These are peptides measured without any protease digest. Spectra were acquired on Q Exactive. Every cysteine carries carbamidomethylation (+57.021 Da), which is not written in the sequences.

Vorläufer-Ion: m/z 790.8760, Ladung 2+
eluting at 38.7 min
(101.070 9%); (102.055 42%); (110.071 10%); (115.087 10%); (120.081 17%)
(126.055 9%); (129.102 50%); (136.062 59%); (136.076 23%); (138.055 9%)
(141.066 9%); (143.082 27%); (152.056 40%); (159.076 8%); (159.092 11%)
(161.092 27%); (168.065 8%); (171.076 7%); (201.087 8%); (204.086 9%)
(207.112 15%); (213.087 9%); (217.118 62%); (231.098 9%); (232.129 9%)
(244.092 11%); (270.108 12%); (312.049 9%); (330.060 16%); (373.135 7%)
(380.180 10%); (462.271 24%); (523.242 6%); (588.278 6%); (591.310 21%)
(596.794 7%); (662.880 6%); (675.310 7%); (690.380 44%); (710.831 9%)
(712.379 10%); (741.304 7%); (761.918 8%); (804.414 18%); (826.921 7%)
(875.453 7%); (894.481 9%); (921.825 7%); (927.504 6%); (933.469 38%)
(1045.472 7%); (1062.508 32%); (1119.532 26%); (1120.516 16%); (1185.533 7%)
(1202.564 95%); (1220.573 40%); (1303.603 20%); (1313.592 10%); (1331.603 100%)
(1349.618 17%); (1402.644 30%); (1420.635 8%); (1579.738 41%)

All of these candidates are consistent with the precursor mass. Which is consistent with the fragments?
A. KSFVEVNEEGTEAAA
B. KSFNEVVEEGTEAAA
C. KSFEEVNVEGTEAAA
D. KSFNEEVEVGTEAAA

Candidate A. Matched b and y ions per candidate: 13 for A, 11 for B, 10 for C and 9 for D.

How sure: secure
Ion assignments: 161.092 y2 +AA | 232.129 y3 +A | 462.271 b4 | 591.310 b5 +E | 690.380 b6 +V | 804.414 b7 +N | 933.469 b8 +E | 1062.508 b9 +E | 1119.532 b10 +G | 1220.573 b11 +T | 1349.618 b12 +E | 675.310 b12^2 | 710.831 b13^2 +A | 143.082 y2-H2O | 1045.472 b9-NH3 | 523.242 b9-NH3^2 | 1202.564 b11-H2O | 1331.603 b12-H2O | 1402.644 b13-H2O | 141.066 internal-GT-H2O | 159.076 internal-GT | 201.087 internal-EA | 213.087 internal-TE-H2O | 231.098 internal-TE | 244.092 internal-NE | 373.135 internal-NEE | 102.055 imm(E) | 120.081 imm(F)